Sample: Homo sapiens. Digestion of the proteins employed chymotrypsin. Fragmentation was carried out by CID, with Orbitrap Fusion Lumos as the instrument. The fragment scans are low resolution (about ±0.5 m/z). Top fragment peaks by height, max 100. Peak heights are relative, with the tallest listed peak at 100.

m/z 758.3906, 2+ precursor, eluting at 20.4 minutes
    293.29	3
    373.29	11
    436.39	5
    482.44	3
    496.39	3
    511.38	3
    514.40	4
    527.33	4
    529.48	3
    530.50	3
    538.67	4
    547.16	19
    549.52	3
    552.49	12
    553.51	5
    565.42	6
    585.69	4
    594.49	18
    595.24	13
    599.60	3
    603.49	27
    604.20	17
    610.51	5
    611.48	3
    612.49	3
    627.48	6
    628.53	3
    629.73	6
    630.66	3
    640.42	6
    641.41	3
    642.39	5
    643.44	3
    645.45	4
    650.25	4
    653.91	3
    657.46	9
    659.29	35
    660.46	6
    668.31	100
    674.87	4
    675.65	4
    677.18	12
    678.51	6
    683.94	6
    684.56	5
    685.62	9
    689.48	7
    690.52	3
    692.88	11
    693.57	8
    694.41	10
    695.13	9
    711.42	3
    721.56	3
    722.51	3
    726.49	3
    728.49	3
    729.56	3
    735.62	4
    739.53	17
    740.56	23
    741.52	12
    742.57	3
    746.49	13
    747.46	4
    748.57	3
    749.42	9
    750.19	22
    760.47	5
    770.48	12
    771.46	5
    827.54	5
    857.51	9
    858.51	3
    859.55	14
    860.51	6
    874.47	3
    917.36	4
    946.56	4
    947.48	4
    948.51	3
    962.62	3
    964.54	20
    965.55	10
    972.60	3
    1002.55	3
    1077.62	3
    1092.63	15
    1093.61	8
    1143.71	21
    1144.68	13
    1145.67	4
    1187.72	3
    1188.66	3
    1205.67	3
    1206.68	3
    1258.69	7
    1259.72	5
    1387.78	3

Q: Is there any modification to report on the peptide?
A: Negative.

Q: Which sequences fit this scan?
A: KEDGNILGHKLEY [confident, 99%]

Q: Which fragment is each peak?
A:
m/z 373.29: b3
m/z 527.33: b5-NH3
m/z 547.16: b10++
m/z 552.49: y4
m/z 553.51: y4 iso1
m/z 603.49: b11++
m/z 640.42: b6-NH3
m/z 641.41: b6-NH3 iso1
m/z 657.46: b6
m/z 668.31: b12++
m/z 685.62: y12-H2O++
m/z 689.48: y5
m/z 690.52: y5 iso1
m/z 694.41: y12++
m/z 728.49: y6-H2O
m/z 746.49: y6
m/z 747.46: y6 iso1
m/z 749.42: prec-H2O++
m/z 770.48: b7
m/z 771.46: b7 iso1
m/z 827.54: b8
m/z 859.55: y7
m/z 860.51: y7 iso1
m/z 946.56: b9-H2O
m/z 964.54: b9
m/z 965.55: b9 iso1
m/z 972.60: y8
m/z 1092.63: b10
m/z 1093.61: b10 iso1
m/z 1143.71: y10
m/z 1144.68: y10 iso1
m/z 1187.72: b11-H2O
m/z 1205.67: b11
m/z 1206.68: b11 iso1
m/z 1258.69: y11
m/z 1259.72: y11 iso1
m/z 1387.78: y12

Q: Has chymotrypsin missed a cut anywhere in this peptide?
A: Yes: after L7 and L11 (2 in all).

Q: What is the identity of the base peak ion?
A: m/z 668.31 is due to b12++, that is, the first 12 residues (KEDGNILGHKLE), charge 2+.